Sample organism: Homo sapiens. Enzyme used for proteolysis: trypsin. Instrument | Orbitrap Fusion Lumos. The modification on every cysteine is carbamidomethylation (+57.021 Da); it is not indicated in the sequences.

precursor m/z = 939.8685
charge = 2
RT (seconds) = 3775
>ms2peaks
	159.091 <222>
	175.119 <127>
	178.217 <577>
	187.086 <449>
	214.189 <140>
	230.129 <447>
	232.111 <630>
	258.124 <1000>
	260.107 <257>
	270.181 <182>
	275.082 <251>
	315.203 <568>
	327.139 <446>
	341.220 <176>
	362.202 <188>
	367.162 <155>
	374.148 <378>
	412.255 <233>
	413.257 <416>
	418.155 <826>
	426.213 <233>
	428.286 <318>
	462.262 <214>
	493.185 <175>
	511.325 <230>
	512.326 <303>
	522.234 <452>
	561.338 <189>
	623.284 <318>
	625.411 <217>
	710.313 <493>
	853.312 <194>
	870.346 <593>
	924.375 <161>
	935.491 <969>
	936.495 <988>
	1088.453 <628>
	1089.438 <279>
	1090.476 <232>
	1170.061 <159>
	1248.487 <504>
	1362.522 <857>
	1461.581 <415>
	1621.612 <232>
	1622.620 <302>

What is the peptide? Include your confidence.
#1 AWCVNCFACSTCNTK | very strong, 99%

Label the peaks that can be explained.
258.124 → b2
1362.522 → y11
418.155 → b3
232.111 → int. CV-CO
1088.453 → y9
870.346 → y7
1248.487 → y10
710.313 → y6
522.234 → y4
230.129 → a2
1461.581 → y12
374.148 → int. CVN
623.284 → y5
1622.620 → y13 M+1
260.107 → int. CV
275.082 → int. NC
1621.612 → y13
159.091 → immonium W
853.312 → y7-NH3
362.202 → y3
493.185 → int. NCFA

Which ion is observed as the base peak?
The ion observed at m/z 258.124 is b2. It represents the first 2 residues (AW), charge 1+.

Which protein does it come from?
LIM and senescent cell antigen-like-containing domain protein 1 (LIMS1, P48059), residues 270 to 284.

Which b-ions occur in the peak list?
b2 and b3.